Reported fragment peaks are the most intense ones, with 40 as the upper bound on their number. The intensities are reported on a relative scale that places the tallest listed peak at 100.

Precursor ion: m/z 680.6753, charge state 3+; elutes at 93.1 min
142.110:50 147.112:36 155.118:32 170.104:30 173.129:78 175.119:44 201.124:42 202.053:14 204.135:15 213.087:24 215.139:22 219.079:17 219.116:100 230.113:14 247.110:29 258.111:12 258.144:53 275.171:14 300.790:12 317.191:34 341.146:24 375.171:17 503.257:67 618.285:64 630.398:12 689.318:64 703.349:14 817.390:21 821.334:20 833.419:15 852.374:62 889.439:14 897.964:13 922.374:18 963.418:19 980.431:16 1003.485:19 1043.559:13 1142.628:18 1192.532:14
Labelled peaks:
147.112 y1+
275.171 y2+
833.419 y15++
247.110 b2+
375.171 b3+
258.144 y2-NH3+
219.116 a2+
First choice: M[+15.9949]VQESSSGGLLDRELFQK
Confidence: 0.60
Runners-up: none of these 0.40

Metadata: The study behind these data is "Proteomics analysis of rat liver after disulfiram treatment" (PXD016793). Biological source: Rattus norvegicus. Conditions of this sample: strain: Sprague-Dawley; material: liver; treatment: none (standard diet alone); dose: 0 mg/kg body weight; medium: standard diet; time: 12 weeks. Peptides were produced with trypsin as the protease. Mass spectrometer Q Exactive, fragmentation HCD.